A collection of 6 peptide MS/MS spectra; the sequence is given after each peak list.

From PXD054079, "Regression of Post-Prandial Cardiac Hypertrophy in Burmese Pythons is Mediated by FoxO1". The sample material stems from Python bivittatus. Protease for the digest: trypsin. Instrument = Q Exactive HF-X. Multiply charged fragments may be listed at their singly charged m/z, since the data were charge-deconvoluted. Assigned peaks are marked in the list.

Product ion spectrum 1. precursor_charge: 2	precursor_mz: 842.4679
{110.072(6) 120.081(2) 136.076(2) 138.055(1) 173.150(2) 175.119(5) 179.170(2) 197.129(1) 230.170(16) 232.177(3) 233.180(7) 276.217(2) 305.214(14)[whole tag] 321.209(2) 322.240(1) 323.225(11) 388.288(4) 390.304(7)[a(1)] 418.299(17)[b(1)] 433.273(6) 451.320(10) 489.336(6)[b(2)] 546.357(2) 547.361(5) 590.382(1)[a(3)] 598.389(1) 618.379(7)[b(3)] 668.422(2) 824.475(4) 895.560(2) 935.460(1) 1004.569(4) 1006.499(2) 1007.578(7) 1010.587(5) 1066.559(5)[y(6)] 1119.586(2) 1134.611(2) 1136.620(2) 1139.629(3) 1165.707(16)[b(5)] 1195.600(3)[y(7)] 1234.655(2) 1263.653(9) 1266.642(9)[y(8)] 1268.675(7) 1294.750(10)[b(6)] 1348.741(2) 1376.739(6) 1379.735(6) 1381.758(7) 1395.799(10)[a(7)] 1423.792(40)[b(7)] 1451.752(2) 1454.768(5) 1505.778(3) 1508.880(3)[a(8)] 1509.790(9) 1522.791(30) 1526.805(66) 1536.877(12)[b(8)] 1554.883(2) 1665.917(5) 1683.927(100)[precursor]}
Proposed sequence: [TMTpro]-LAEK[TMTpro]DEEIE [very high, 99%]
Matched intensity: 47% | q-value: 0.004 | Peptide ends: one end was not made by the enzyme | Residues whose order the peaks leave open: K4-D5

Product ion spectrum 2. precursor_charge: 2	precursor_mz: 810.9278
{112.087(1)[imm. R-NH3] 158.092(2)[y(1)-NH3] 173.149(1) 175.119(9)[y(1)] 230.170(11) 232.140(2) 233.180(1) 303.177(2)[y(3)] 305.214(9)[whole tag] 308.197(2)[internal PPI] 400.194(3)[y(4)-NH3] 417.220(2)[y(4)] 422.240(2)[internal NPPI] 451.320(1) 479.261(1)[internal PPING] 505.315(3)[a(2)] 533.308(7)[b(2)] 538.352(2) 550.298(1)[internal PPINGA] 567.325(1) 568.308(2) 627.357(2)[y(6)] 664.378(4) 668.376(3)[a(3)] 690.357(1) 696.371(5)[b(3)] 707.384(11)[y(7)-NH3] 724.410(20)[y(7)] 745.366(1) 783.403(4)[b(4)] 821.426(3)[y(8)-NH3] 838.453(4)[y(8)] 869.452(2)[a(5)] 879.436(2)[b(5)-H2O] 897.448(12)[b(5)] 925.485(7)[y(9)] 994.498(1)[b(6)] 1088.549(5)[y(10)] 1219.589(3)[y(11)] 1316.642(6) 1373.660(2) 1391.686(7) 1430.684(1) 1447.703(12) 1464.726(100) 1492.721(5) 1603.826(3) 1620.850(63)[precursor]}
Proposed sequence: [TMTpro]-PMYSNPPINGAR [very high, 99%]
Matched intensity: 54% | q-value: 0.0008 | Residues whose order the peaks leave open: P7-I8, G10-A11

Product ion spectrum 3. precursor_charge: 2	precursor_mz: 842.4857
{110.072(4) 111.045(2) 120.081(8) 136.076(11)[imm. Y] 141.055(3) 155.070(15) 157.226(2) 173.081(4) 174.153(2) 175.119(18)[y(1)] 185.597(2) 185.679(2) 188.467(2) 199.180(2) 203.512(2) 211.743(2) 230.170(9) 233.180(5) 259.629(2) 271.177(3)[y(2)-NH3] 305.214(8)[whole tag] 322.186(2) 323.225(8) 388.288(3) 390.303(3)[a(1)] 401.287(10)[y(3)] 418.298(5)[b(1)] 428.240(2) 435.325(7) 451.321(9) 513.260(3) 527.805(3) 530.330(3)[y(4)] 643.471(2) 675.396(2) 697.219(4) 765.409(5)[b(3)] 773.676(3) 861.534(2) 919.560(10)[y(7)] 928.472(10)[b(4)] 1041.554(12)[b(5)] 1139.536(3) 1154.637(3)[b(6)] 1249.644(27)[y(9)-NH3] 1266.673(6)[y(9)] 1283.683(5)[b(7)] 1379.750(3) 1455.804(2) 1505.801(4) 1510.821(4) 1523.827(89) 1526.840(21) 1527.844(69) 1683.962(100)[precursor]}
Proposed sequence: [TMTpro]-LW[Dioxidation]EYLLELLR [high, 90%]
Matched intensity: 43% | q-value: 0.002 | Residues whose order the peaks leave open: W2-E3

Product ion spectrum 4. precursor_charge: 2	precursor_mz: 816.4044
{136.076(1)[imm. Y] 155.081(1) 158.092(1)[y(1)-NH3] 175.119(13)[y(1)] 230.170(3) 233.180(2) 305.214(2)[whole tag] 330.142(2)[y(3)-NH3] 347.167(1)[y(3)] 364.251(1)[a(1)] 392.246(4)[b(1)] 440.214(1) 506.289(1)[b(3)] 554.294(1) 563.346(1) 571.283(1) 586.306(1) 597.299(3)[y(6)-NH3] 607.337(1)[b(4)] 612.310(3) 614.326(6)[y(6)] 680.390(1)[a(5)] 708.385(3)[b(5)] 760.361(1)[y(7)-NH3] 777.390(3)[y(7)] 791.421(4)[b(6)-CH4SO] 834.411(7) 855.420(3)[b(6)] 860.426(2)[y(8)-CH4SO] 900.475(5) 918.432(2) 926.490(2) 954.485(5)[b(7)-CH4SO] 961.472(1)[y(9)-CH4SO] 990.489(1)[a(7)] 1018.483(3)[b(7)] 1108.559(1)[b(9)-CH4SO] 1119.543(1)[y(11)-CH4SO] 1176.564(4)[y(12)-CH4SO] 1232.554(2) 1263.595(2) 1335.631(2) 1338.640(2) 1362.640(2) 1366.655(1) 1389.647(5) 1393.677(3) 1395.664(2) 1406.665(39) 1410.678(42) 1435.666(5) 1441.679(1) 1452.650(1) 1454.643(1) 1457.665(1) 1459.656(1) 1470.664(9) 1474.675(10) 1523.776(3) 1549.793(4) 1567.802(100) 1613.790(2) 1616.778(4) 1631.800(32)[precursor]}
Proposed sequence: [TMTpro]-SGGTTM[Oxidation]YPGIGDR [high, 90%]
Matched intensity: 27% | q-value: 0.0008 | Peptide ends: one end was not made by the enzyme | Residues whose order the peaks leave open: P8-I10, G11-D12

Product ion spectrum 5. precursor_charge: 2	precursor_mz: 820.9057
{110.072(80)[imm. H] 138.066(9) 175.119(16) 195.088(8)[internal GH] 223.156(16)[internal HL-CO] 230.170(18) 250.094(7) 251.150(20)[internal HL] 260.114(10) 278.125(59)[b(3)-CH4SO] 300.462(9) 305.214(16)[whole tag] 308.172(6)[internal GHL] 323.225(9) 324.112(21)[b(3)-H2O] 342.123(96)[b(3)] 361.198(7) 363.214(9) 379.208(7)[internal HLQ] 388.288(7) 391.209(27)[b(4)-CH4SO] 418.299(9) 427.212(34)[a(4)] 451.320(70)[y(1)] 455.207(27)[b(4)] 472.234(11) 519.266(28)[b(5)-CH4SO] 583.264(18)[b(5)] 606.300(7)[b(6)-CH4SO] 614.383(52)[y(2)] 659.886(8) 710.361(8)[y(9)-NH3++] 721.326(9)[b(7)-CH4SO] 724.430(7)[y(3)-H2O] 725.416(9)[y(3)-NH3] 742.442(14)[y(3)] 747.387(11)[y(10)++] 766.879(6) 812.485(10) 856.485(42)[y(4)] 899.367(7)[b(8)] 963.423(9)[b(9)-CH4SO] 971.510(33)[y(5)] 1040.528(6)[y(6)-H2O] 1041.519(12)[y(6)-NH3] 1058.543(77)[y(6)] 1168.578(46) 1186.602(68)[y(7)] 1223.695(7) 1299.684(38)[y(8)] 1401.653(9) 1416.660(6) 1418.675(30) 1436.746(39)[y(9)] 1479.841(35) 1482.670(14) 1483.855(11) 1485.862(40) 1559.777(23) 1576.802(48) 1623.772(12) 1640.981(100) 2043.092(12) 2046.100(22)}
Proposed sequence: M[Oxidation]GHLQSDNQYK[TMTpro] [high, 95%]
Matched intensity: 64% | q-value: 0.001 | Residues whose order the peaks leave open: none

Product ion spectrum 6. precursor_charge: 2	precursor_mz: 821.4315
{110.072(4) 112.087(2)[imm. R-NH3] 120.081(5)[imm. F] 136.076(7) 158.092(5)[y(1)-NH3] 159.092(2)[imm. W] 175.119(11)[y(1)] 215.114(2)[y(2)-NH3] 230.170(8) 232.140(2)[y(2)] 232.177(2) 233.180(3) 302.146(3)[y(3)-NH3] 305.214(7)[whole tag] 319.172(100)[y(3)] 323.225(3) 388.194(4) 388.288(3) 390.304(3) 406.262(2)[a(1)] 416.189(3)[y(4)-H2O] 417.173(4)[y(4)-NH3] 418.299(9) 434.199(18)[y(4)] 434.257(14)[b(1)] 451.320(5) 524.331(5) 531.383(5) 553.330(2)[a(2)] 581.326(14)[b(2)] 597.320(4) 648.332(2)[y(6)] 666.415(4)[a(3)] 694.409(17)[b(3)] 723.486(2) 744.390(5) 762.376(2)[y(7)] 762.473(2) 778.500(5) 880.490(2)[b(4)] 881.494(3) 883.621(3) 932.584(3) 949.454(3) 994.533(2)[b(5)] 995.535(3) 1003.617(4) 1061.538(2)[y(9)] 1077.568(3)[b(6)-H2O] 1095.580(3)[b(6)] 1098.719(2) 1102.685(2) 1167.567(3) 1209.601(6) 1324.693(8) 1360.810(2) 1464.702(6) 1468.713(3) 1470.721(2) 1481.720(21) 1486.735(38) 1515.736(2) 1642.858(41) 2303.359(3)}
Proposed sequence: [TMTpro]-EFIWNTLN[Deamidated]SGR [very high, 99%]
Matched intensity: 50% | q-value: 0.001 | Residues whose order the peaks leave open: none